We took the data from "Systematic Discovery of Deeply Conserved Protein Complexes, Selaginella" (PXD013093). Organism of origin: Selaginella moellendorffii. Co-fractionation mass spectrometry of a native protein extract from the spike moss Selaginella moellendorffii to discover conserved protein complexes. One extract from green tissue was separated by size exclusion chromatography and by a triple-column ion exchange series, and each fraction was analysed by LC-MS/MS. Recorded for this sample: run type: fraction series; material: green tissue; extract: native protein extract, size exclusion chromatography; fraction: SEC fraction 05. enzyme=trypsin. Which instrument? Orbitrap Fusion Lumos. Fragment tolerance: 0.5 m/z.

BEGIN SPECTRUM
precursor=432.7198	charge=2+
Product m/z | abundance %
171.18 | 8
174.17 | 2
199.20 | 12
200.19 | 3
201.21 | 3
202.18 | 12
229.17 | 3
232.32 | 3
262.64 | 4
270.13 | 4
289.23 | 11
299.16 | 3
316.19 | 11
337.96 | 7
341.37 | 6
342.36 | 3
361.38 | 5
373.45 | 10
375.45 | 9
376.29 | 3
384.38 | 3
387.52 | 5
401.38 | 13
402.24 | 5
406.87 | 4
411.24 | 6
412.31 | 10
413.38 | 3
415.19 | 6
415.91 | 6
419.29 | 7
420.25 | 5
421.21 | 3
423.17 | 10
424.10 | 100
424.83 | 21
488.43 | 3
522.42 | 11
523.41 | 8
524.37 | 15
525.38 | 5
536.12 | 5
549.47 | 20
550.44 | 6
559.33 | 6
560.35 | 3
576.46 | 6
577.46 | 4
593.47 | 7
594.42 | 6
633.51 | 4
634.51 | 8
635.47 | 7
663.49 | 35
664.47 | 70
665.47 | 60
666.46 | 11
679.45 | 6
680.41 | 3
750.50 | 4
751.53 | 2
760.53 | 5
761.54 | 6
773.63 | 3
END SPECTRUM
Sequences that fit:
#1 NSNIFGGR | 0.98
Modifications: none
Theoretical neutral mass: 863.4250 Da
Matched intensity: 39%
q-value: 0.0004
Measured neutral mass: 863.425 Da
Fragment annotation: 424.10: p-H2O++; 663.49: y(6); 549.47: y(5); 202.18: b(2); 289.23: y(3); 316.19: b(3); 412.31: b(4)-NH3; 419.29: y(4)-NH3; 550.44: y(5) isotope; 576.46: b(5); 411.24: b(4)-H2O; 559.33: b(5)-NH3; 633.51: b(6); 750.50: y(7); 413.38: b(4)-NH3 isotope; 560.35: b(5)-NH3 isotope; 232.32: y(2); 299.16: b(3)-NH3; 751.53: y(7) isotope; 174.17: a(2)